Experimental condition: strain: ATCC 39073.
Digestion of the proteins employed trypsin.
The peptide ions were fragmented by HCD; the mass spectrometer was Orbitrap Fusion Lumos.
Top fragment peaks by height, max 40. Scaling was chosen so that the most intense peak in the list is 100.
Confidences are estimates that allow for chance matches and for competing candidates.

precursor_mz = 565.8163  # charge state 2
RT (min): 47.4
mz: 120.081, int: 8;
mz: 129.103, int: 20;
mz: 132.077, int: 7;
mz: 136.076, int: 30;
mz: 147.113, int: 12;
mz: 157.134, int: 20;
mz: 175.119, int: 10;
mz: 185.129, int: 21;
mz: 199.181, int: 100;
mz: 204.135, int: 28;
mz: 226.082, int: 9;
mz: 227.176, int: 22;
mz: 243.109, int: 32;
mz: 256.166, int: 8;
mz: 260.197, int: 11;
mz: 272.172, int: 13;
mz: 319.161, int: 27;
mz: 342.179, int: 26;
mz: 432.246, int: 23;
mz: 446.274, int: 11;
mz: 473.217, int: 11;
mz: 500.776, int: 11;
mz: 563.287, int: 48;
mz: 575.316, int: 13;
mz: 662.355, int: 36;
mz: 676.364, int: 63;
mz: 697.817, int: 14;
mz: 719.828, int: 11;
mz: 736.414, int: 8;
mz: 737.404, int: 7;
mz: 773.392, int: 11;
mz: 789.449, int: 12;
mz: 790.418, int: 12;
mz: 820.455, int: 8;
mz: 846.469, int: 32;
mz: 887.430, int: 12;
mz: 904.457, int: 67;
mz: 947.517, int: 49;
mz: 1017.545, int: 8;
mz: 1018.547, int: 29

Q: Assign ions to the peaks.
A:
147.113  y1
204.135  y2
319.161  y3
432.246  y4
563.287  y5
662.355  y6
790.418  y7
904.457  y8
1017.545  y9
227.176  b2
129.103  y1-18
773.392  y7-17
887.430  y8-17
199.181  a2
243.109  internal NQ
342.179  internal NQV
473.217  internal NQVM

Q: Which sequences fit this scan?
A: LINQVMLDGK
Reliability: 0.99
Not ruled out: none found

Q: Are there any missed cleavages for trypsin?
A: It has none.